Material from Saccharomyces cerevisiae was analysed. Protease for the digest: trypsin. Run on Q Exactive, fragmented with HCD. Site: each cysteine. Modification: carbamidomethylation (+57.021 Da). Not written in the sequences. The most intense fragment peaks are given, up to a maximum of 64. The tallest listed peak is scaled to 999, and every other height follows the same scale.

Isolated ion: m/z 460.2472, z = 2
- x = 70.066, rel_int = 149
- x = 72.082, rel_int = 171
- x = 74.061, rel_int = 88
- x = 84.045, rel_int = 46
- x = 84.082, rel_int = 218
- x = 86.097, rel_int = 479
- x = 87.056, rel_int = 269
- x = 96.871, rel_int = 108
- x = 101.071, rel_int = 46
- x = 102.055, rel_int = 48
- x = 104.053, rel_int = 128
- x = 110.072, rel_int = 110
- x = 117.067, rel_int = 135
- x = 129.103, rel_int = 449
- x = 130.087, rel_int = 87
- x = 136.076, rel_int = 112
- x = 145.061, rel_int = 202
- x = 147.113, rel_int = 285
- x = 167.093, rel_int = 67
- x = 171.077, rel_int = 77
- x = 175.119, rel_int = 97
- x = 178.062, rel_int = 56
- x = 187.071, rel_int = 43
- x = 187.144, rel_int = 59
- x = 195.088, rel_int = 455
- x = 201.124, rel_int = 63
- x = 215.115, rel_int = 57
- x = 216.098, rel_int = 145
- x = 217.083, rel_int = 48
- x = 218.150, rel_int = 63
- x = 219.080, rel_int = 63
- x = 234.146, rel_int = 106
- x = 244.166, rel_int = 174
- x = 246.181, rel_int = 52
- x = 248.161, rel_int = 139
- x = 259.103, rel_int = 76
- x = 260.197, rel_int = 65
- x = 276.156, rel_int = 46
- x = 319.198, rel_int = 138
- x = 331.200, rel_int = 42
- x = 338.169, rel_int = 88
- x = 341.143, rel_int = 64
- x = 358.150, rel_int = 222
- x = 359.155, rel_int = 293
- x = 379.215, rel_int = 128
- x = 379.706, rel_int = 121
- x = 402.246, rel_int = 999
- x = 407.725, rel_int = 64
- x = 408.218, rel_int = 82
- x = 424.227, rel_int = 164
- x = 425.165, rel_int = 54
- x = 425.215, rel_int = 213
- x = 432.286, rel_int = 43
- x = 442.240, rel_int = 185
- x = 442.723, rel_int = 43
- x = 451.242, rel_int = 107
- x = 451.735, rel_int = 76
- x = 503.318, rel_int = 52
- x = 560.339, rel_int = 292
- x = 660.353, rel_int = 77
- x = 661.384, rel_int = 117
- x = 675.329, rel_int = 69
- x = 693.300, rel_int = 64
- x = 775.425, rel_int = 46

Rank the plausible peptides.
SGNTGALATK (prob. 99%)

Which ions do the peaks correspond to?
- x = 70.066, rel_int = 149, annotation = n/a
- x = 72.082, rel_int = 171, annotation = n/a
- x = 74.061, rel_int = 88, annotation = immonium T
- x = 84.045, rel_int = 46, annotation = n/a
- x = 84.082, rel_int = 218, annotation = immonium K-NH3
- x = 86.097, rel_int = 479, annotation = immonium L/I
- x = 87.056, rel_int = 269, annotation = immonium N
- x = 96.871, rel_int = 108, annotation = n/a
- x = 101.071, rel_int = 46, annotation = n/a
- x = 102.055, rel_int = 48, annotation = n/a
- x = 104.053, rel_int = 128, annotation = n/a
- x = 110.072, rel_int = 110, annotation = n/a
- x = 117.067, rel_int = 135, annotation = a2
- x = 129.103, rel_int = 449, annotation = y1-H2O
- x = 130.087, rel_int = 87, annotation = y1-NH3
- x = 136.076, rel_int = 112, annotation = n/a
- x = 145.061, rel_int = 202, annotation = b2
- x = 147.113, rel_int = 285, annotation = y1
- x = 167.093, rel_int = 67, annotation = n/a
- x = 171.077, rel_int = 77, annotation = n/a
- x = 175.119, rel_int = 97, annotation = n/a
- x = 178.062, rel_int = 56, annotation = n/a
- x = 187.071, rel_int = 43, annotation = n/a
- x = 187.144, rel_int = 59, annotation = n/a
- x = 195.088, rel_int = 455, annotation = n/a
- x = 201.124, rel_int = 63, annotation = n/a
- x = 215.115, rel_int = 57, annotation = n/a
- x = 216.098, rel_int = 145, annotation = n/a
- x = 217.083, rel_int = 48, annotation = n/a
- x = 218.150, rel_int = 63, annotation = n/a
- x = 219.080, rel_int = 63, annotation = n/a
- x = 234.146, rel_int = 106, annotation = n/a
- x = 244.166, rel_int = 174, annotation = n/a
- x = 246.181, rel_int = 52, annotation = n/a
- x = 248.161, rel_int = 139, annotation = y2
- x = 259.103, rel_int = 76, annotation = b3
- x = 260.197, rel_int = 65, annotation = n/a
- x = 276.156, rel_int = 46, annotation = n/a
- x = 319.198, rel_int = 138, annotation = y3
- x = 331.200, rel_int = 42, annotation = y7(2+)
- x = 338.169, rel_int = 88, annotation = n/a
- x = 341.143, rel_int = 64, annotation = n/a
- x = 358.150, rel_int = 222, annotation = n/a
- x = 359.155, rel_int = 293, annotation = n/a
- x = 379.215, rel_int = 128, annotation = y8-H2O(2+)
- x = 379.706, rel_int = 121, annotation = y8-NH3(2+)
- x = 402.246, rel_int = 999, annotation = n/a
- x = 407.725, rel_int = 64, annotation = y9-H2O(2+)
- x = 408.218, rel_int = 82, annotation = y9-NH3(2+)
- x = 424.227, rel_int = 164, annotation = n/a
- x = 425.165, rel_int = 54, annotation = n/a
- x = 425.215, rel_int = 213, annotation = n/a
- x = 432.286, rel_int = 43, annotation = y4
- x = 442.240, rel_int = 185, annotation = n/a
- x = 442.723, rel_int = 43, annotation = n/a
- x = 451.242, rel_int = 107, annotation = parent-H2O(2+)
- x = 451.735, rel_int = 76, annotation = parent-NH3(2+)
- x = 503.318, rel_int = 52, annotation = y5
- x = 560.339, rel_int = 292, annotation = y6
- x = 660.353, rel_int = 77, annotation = n/a
- x = 661.384, rel_int = 117, annotation = y7
- x = 675.329, rel_int = 69, annotation = n/a
- x = 693.300, rel_int = 64, annotation = n/a
- x = 775.425, rel_int = 46, annotation = y8